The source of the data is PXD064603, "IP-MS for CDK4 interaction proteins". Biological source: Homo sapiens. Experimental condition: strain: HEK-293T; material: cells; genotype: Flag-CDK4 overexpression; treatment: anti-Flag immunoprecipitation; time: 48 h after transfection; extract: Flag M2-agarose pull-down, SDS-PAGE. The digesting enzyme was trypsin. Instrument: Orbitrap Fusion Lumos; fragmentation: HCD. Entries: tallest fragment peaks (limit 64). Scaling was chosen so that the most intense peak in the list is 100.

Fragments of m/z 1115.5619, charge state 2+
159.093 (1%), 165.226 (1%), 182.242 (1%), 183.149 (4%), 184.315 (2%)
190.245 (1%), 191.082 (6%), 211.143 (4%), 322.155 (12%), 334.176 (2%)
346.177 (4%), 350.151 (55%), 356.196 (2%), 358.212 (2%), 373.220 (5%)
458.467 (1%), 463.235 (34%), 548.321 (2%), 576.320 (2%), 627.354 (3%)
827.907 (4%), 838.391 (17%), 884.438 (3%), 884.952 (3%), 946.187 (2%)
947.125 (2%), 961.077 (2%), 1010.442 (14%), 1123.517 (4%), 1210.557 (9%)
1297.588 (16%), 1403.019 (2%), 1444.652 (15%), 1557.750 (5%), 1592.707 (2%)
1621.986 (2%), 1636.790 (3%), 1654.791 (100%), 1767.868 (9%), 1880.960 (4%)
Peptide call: YWLLPIFSSLGDGC[+71.0371]SFPTR (35%); something unlisted (65%)
Neutral mass: 2229.109 Da
Assigned peaks: 373.22 is y3 | 838.39 is y7 | 1010.44 is y9 | 1123.52 is y10 | 1210.56 is y11 | 1297.59 is y12 | 1444.65 is y13 | 1557.75 is y14 | 1654.79 is y15 | 827.91 is y15++ | 1767.87 is y16 | 884.44 is y16++ | 1880.96 is y17 | 350.15 is b2 | 463.24 is b3 | 576.32 is b4 | 356.20 is y3-NH3 | 1636.79 is y15-H2O | 322.16 is a2 | 548.32 is a4 | 183.15 is LP-CO internal | 211.14 is LP internal | 346.18 is FPT internal | 358.21 is PIF internal | 159.09 is imm. W